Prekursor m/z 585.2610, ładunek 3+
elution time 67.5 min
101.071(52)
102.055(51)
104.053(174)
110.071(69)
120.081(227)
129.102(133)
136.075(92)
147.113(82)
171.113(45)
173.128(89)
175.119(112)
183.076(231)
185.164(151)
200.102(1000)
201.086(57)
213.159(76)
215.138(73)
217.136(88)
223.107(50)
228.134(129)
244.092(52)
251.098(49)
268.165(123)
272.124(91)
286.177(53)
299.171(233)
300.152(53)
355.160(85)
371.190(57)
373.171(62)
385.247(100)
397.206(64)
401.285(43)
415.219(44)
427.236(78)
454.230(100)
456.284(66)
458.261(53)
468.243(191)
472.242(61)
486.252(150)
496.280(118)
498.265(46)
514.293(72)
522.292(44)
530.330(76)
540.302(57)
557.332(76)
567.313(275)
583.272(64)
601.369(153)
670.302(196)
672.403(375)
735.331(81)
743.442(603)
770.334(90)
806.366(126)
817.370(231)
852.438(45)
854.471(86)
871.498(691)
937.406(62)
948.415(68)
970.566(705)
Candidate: FKASN(deam)GEAMFSSEGYK (80%)
Measured neutral mass: 1752.761 Da
Explained peaks:
| m/z | ion |
|---|---|
| 102.055 | imm(E) |
| 104.053 | imm(M) |
| 120.081 | imm(F) |
| 129.102 | y(1)-H2O+ |
| 136.075 | imm(Y) |
| 147.113 | y(1)+ |
| 583.272 | y(5)+ |
| 670.302 | y(6)+ |
| 735.331 | b(7)+ |
| 806.366 | b(8)+ |
| 817.370 | y(7)+ |
| 937.406 | b(9)+ |
| 948.415 | y(8)+ |

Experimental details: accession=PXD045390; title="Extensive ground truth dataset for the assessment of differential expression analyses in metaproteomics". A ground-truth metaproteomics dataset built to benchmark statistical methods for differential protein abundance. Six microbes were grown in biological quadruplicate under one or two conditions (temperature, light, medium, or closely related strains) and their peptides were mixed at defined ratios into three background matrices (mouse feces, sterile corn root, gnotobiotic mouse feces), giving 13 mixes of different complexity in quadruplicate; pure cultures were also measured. FASP (pure cultures, matrix 1) or S-Trap (matrices 2, 3) lysis and tryptic digestion, C18 desalting; peptides mixed at defined ratios; 1 µg on 75 cm C18 nanoLC, 140 min gradient, Orbitrap Exploris 480 DDA top15. Proteolysis was carried out with trypsin. The spectra come from Orbitrap Exploris 480, and fragmentation was by HCD.